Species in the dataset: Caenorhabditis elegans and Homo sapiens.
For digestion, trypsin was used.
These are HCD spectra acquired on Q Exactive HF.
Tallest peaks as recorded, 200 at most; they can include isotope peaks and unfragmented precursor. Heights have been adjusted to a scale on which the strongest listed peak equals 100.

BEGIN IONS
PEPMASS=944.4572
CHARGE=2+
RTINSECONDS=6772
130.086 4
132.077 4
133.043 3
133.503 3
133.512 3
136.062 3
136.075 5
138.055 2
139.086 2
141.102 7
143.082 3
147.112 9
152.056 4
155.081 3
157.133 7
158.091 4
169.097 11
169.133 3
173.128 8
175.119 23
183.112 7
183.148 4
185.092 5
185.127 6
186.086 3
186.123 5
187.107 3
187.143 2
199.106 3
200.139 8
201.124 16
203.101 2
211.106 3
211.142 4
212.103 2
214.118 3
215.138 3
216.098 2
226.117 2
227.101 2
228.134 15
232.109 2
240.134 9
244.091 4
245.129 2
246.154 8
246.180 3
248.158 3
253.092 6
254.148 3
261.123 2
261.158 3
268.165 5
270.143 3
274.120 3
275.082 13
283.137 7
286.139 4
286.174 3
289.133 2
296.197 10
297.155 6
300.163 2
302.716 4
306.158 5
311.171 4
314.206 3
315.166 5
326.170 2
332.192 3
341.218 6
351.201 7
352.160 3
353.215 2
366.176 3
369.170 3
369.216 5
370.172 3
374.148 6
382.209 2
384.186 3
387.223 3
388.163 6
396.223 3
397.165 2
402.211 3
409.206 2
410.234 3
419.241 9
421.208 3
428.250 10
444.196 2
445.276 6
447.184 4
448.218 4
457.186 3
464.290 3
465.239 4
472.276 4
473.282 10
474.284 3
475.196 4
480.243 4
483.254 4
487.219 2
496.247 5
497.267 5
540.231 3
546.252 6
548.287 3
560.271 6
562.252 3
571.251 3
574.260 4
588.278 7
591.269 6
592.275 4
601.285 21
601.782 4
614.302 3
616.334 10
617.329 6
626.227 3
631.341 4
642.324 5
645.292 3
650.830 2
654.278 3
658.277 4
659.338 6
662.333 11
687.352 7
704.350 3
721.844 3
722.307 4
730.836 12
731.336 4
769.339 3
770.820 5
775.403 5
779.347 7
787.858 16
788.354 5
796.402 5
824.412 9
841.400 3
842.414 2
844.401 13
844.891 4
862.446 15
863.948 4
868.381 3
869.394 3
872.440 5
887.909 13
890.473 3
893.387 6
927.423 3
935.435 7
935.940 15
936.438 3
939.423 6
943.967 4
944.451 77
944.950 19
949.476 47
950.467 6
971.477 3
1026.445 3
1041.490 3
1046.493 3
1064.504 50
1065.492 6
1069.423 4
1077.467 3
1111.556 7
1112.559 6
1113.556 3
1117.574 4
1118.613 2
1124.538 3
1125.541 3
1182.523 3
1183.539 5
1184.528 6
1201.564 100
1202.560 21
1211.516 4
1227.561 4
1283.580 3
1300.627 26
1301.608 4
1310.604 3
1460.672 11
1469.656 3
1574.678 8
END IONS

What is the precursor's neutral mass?
(m/z − 1.00728) × 2 = 1886.900 Da.

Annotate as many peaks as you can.
175.119: y1+ +R | 306.158: y2+ +M | 419.241: y3+ +L | 548.287: y4+ +E | 662.333: y5+ +N | 775.403: y6+ +I | 862.446: y7+ +S | 949.476: y8+ +S | 1064.504: y9+ +D | 1201.564: y10+ +H | 601.285: y10++ | 1300.627: y11+ +V | 650.830: y11++ | 1460.672: y12+ +C(+57.02) | 730.836: y12++ | 1574.678: y13+ +N | 787.858: y13++ | 844.401: y14++ +L | 887.909: y15++ +S | 201.124: b2+ +LS | 314.206: b3+ +L | 428.250: b4+ +N | 588.278: b5+ +C(+57.02) | 687.352: b6+ +V | 824.412: b7+ +H | 939.423: b8+ +D | 1469.656: b13+ | 158.091: y1-NH3+ | 289.133: y2-NH3+ | 402.211: y3-NH3+ | 645.292: y5-NH3+ | 1046.493: y9-H2O+ | 1183.539: y10-H2O+ | 1184.528: y10-NH3+ | 779.347: y13-NH3++ | 183.112: b2-H2O+ | 296.197: b3-H2O+ | 410.234: b4-H2O+ | 571.251: b5-NH3+ | 173.128: a2+ | 935.435: parent-H2O++ | 935.940: parent-NH3++ | 944.451: parent++ | 200.139: int(LN-CO) | 216.098: int(NE-CO) | 228.134: int(LN) | 244.091: int(NE) | 253.092: int(HD) | 275.082: int(NC(+57.02)) | 297.155: int(SLN-H2O) | 315.166: int(SLN) | 352.160: int(VHD) | 374.148: int(NC(+57.02)V) | 388.163: int(LNC(+57.02)) | 397.165: int(C(+57.02)VH) | 475.196: int(SLNC(+57.02)) | 133.043: immonium C(cam) | 601.782: y10++ iso1 | 731.336: y12++ iso1 | 788.354: y13++ iso1 | 936.438: parent-NH3++ iso1 | 944.950: parent++ iso1 | 1202.560: y10+ iso1

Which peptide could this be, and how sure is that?
LSLNC(+57.02)VHDSSINELMR [very high]